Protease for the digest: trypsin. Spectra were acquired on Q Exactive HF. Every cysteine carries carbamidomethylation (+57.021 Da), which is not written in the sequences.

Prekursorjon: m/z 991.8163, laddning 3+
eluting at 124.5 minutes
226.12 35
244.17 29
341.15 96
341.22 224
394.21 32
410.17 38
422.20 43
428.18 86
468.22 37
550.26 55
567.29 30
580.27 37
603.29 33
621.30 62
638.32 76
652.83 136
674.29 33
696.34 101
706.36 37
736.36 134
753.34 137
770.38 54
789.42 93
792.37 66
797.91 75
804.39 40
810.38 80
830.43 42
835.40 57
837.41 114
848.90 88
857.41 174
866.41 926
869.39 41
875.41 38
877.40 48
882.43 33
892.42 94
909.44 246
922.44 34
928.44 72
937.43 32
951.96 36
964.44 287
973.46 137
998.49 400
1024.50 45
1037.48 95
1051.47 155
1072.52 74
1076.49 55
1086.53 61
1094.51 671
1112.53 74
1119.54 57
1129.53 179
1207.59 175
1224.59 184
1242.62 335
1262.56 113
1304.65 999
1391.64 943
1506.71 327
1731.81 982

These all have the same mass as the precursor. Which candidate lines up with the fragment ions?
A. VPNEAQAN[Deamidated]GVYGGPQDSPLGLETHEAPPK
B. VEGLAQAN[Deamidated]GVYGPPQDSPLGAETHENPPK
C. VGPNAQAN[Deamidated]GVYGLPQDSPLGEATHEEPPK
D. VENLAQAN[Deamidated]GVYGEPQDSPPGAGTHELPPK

C

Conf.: 95%
Peak identities:
y2+ 244.17
y3+ 341.22
y6+ 736.36
y7+ 837.41
y9+ 1037.48
y10+ 1094.51
y11+ 1207.59
y12+ 1304.65
y12++ 652.83
y13++ 696.34
y14+ 1506.71
y16+ 1731.81
y16++ 866.41
b6+ 567.29
b7+ 638.32
b8+ 753.34
b9+ 810.38
b10+ 909.44
b11+ 1072.52
b12+ 1129.53
b13+ 1242.62
y10-H2O+ 1076.49
y16-H2O++ 857.41
y19-NH3++ 1024.50
b5-NH3+ 422.20
b6-NH3+ 550.26
b7-NH3+ 621.30
b9-H2O+ 792.37
b10-NH3+ 892.42
b13-H2O+ 1224.59
int PQ 226.12
int PQD 341.15
int PQDS 428.18